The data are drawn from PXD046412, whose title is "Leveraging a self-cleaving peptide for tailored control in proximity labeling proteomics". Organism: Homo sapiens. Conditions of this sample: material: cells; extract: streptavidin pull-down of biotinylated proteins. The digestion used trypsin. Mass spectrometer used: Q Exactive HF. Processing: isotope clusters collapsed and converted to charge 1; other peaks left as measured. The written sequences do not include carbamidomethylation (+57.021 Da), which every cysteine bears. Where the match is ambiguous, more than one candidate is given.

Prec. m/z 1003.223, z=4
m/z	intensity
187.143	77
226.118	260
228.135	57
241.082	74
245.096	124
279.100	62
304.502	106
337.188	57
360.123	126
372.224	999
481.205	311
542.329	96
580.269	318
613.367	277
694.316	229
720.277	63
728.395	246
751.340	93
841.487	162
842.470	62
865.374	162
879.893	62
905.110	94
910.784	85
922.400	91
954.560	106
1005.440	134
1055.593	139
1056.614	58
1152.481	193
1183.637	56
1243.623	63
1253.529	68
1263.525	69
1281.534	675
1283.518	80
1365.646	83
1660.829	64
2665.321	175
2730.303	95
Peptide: (+42.01)-ATEHVNGNGTEEPM(+15.99)DTTSAVIHSENFQTLLDAGLPQK, probability 90%
PTMs: acetylation on the N-terminus and oxidation on M14 | Calculated monoisotopic mass: 4008.8647 Da | Explained intensity: 77% | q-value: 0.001 | From protein: Heterogeneous nuclear ribonucleoprotein Q (SYNCRIP, O60506) | Location: 2-38 | Protein's organism: Homo sapiens | Observed mass: 4008.863 Da | Residues whose order the peaks leave open: A1-H4, T10-E11, P13-H22, S23-Q27, G33-L34, P35-K37
Annotated peaks: y3 372.224, y5 542.329, y6 613.367, y7 728.395, y8 841.487, y9 954.560, y10 1055.593, y15 1660.829, b4 481.205, b5 580.269, b6 694.316, b7 751.340, b8 865.374, b9 922.400, b11 1152.481, b12 1281.534, b10-H2O 1005.440, b12-H2O 1263.525, int(PQ) 226.118, int(PM(+15.99)) 245.096, int(PM(+15.99)D) 360.123